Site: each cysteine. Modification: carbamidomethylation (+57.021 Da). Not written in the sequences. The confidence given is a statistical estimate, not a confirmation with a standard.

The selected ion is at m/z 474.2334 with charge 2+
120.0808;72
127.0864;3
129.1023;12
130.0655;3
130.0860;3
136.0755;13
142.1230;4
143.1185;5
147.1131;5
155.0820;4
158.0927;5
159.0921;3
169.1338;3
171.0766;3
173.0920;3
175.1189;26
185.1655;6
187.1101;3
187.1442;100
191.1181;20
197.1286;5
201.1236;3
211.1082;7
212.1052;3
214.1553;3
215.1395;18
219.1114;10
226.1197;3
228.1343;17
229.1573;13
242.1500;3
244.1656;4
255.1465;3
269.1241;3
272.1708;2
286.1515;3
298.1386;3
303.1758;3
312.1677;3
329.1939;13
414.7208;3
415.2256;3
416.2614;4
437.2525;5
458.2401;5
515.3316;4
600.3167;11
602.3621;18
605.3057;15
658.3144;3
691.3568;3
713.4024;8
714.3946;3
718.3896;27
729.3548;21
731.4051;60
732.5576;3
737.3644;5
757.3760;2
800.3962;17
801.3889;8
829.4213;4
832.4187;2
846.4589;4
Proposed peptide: FAEYYVR (98%)
Measured neutral mass: 946.452 Da | Order not shown by the fragments: Y5-V6
Fragment assignments: 120.0808 is F immonium, 136.0755 is Y immonium, 158.0927 is y1-NH3, 175.1189 is y1, 191.1181 is a2, 219.1114 is b2, 437.2525 is y3, 600.3167 is y4, 729.3548 is y5, 800.3962 is y6

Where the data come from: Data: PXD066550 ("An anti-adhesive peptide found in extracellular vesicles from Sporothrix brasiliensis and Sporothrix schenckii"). Species: Sporothrix sp. Protease used: trypsin. The instrument was Orbitrap Exploris 480, and the fragmentation method was HCD.